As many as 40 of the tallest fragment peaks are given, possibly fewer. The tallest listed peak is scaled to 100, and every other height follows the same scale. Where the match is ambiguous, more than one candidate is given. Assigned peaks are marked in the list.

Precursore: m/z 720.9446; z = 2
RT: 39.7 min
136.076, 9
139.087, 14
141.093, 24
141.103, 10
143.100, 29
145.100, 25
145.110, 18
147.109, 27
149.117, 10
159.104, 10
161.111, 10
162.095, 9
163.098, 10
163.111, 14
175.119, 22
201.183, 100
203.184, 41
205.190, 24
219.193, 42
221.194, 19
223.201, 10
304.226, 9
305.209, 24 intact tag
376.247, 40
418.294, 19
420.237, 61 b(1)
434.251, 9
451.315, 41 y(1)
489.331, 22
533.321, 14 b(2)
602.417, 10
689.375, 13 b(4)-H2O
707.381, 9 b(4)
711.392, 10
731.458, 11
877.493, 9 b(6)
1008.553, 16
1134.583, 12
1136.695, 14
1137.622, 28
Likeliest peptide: [iTRAQ8plex]-DISSIGLK[iTRAQ8plex], probability 99%
Molecular formula: C50[13C]14H113N15[15N]2O19; Monoisotopic mass: 1439.8809 Da; Precursor error: -4.3 ppm; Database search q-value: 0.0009; Protein: Cullin-associated NEDD8-dissociated protein 1 (CAND1, Q86VP6); Residues: 104-111; Species: Homo sapiens; Measured neutral mass: 1439.875 Da

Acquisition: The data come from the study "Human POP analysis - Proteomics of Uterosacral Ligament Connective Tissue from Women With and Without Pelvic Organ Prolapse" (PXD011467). Material from Homo sapiens was analysed. Sample details: material: uterosacral ligament connective tissue. Proteolysis was carried out with trypsin. Run on Q Exactive.